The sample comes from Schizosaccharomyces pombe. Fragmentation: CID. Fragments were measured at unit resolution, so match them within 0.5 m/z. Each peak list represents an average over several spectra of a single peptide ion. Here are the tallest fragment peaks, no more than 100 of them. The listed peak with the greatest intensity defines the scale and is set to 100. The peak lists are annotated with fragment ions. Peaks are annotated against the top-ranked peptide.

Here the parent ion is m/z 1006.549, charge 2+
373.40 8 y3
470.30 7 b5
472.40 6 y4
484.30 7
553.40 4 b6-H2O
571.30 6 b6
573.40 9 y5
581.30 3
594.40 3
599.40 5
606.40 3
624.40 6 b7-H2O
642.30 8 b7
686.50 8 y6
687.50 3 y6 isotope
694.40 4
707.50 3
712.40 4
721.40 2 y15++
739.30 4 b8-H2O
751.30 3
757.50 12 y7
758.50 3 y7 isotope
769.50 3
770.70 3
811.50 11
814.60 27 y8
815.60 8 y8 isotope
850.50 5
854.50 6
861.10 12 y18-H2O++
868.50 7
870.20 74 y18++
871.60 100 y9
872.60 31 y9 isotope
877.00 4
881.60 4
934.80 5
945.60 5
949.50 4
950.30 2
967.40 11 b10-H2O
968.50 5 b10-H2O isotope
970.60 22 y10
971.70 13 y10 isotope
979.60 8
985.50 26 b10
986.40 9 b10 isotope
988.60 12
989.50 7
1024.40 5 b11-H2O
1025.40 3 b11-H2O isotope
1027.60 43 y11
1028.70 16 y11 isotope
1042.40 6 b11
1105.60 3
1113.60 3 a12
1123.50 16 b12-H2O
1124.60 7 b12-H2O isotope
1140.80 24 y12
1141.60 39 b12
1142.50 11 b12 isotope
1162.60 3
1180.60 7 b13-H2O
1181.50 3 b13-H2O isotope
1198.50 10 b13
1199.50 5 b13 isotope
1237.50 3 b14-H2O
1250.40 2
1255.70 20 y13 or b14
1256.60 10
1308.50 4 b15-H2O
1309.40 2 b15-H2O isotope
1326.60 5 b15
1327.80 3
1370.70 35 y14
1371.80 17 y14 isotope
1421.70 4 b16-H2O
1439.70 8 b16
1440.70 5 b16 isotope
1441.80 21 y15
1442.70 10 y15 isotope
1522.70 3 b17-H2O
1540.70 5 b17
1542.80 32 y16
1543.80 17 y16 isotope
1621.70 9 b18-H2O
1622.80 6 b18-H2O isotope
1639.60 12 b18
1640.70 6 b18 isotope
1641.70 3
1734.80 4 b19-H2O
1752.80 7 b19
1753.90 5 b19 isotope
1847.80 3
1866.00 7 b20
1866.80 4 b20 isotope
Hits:
#1 SGEPVTADDLGVGGALTVLLK - confident, 99%
Mods: none
Elemental formula: C88H150N22O31
Calculated monoisotopic mass: 2011.0837 Da
Bond coverage: 16 of 20
Protein match: C-1-tetrahydrofolate synthase, cytoplasmic (SPBC839.16, Q8WZJ7)
Protein positions: 589-609
Species: Schizosaccharomyces pombe
Order not fixed by the main ion series: S1-E3, P4-V5